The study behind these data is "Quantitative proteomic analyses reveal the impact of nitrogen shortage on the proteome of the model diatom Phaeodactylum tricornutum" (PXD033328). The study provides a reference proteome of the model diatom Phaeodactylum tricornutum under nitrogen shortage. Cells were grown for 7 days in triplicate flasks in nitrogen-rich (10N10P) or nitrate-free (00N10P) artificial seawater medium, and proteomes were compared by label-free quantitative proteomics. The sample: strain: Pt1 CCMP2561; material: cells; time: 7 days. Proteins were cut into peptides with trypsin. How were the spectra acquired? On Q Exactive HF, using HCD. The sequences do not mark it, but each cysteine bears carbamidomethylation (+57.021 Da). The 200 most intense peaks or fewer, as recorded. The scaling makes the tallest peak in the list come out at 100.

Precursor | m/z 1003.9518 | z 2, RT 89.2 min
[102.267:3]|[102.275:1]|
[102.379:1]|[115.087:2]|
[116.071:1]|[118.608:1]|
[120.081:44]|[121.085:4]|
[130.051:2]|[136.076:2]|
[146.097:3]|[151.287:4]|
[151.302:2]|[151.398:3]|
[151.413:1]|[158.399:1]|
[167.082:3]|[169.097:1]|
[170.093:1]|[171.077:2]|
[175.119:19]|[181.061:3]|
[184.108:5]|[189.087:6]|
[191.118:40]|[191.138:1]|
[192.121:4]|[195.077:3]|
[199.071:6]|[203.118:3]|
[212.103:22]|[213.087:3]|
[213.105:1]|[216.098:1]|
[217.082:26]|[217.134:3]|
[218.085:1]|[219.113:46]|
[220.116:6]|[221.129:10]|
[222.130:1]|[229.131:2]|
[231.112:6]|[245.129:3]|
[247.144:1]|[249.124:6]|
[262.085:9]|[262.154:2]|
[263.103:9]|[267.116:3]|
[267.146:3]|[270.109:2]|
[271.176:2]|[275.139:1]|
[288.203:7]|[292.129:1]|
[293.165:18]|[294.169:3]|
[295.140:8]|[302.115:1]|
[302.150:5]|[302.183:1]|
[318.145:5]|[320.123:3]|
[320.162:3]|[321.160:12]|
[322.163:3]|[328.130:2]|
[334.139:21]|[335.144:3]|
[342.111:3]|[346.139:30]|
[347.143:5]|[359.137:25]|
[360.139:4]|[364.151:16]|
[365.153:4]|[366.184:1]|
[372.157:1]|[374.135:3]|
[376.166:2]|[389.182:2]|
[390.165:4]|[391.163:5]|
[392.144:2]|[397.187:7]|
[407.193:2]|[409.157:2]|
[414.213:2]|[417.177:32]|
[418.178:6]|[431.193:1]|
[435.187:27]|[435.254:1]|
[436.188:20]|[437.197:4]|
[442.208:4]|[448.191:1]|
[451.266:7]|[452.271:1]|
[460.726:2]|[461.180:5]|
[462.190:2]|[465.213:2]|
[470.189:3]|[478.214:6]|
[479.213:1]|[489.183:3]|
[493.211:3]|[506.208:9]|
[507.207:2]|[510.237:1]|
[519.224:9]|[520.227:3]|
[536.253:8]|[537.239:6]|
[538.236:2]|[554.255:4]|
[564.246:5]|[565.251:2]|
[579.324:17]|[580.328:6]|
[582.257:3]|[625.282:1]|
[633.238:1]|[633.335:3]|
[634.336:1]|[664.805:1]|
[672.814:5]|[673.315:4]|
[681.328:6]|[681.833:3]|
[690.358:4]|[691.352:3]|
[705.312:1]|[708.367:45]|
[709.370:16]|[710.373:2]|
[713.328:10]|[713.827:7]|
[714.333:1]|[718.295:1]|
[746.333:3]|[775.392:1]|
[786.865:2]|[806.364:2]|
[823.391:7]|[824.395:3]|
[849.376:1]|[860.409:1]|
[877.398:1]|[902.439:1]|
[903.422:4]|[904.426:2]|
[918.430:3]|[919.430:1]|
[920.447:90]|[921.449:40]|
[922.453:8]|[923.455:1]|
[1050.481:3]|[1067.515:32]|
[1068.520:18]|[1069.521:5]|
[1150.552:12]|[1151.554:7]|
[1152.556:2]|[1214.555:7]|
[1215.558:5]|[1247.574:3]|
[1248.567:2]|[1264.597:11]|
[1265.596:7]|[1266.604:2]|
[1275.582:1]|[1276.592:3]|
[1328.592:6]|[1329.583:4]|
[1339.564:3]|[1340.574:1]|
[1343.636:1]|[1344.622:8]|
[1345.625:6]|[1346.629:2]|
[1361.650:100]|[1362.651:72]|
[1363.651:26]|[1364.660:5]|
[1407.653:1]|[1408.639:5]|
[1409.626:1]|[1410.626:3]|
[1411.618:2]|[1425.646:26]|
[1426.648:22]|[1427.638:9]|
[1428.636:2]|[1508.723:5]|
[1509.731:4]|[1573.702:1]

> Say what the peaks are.
175.119	y1
288.203	y2
451.266	y3
579.324	y4
708.367	y5
823.391	y6
920.447	y7
1067.515	y8
1214.555	y9
1328.592	y10
664.805	y10^2
1425.646	y11
713.328	y11^2
786.865	y12^2
219.113	b2
334.139	b3
435.187	b4
582.257	b5
271.176	y2-NH3
690.358	y5-H2O
806.364	y6-NH3
902.439	y7-H2O
903.422	y7-NH3
1050.481	y8-NH3
1150.552	y9-CH4SO
1264.597	y10-CH4SO
1361.650	y11-CH4SO
681.328	y11-CH4SO^2
1508.723	y12-CH4SO
417.177	b4-H2O
564.246	b5-H2O
191.118	a2
407.193	a4
184.108	PN-CO internal
189.087	DT-CO internal
199.071	DT-H2O internal
212.103	PN internal
213.087	PD internal
217.082	DT internal
217.134	FP-CO internal
221.129	TF-CO internal
231.112	TF-H2O internal
245.129	FP internal
249.124	TF internal
262.085	NM[+15.9949] internal
263.103	FD internal
292.129	QY internal
346.139	FDT-H2O internal
359.137	PNM[+15.9949] internal
364.151	FDT internal
409.157	NM[+15.9949]F internal
470.189	PDEQ internal
506.208	FPNM[+15.9949] internal
746.333	PDEQYL internal
120.081	imm(F)
136.076	imm(Y)
121.085	imm(F) iso1
192.121	a2 iso1
213.105	PN internal iso1
218.085	DT internal iso1
220.116	b2 iso1
222.130	TF-CO internal iso1
335.144	b3 iso1
347.143	FDT-H2O internal iso1
360.139	PNM[+15.9949] internal iso1
365.153	FDT internal iso1
418.178	b4-H2O iso1
452.271	y3 iso1
507.207	FPNM[+15.9949] internal iso1
565.251	b5-H2O iso1
580.328	y4 iso1
681.833	y11-CH4SO^2 iso1
709.370	y5 iso1
710.373	y5 iso2
713.827	y11^2 iso1
714.333	y11^2 iso2
824.395	y6 iso1
904.426	y7-NH3 iso1
921.449	y7 iso1
922.453	y7 iso2
923.455	y7 iso3
1068.520	y8 iso1
1069.521	y8 iso2
1151.554	y9-CH4SO iso1
1152.556	y9-CH4SO iso2
1215.558	y9 iso1
1265.596	y10-CH4SO iso1
1266.604	y10-CH4SO iso2
1362.651	y11-CH4SO iso1
1363.651	y11-CH4SO iso2
1364.660	y11-CH4SO iso3
1426.648	y11 iso1
1509.731	y12-CH4SO iso1

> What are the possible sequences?
AFDTFPNM[+15.9949]FPDEQYLR
Certainty: very strong

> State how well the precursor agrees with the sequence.
Against the calculated m/z of 1003.9513, the error is +0.5 ppm.